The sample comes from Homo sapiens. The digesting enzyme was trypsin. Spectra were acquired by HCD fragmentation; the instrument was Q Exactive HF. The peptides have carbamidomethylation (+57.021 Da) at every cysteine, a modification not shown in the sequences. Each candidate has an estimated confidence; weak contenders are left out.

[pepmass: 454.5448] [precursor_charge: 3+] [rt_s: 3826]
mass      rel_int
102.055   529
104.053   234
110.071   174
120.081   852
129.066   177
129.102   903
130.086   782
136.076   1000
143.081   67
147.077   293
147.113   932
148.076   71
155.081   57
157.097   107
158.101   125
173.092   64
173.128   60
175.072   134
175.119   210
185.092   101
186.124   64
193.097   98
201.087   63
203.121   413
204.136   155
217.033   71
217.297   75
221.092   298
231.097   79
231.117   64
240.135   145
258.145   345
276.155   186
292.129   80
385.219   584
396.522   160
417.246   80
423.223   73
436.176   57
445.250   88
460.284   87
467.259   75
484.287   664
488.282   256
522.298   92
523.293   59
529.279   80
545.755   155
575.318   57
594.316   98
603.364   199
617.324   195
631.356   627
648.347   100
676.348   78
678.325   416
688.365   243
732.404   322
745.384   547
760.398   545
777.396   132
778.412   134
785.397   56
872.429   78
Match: SSPSMSHMEALGK
Probability correct: 99%
Next best: -
PTMs: none
Formula: C55H92N16O20S2
Precursor error: +0.8 ppm
Intensity explained: 30%
Precursor neutral mass: 1360.613 Da
Fragment annotation:
* 147.113 = y1
* 129.102 = y1-H2O
* 130.086 = y1-NH3
* 102.055 = immonium E
* 147.077 = a2
* 104.053 = immonium M
* 110.071 = immonium H
* 396.522 = y11+++
* 545.755 = y10++
* 204.136 = y2
* 175.072 = b2
* 872.429 = y8
* 186.124 = y2-H2O
* 785.397 = y7
Probable co-eluting peptide: RLDVFEK (2+), giving y2 276.155, b3 385.219, y3 423.223, b4 484.287, b5 631.356, b6 760.398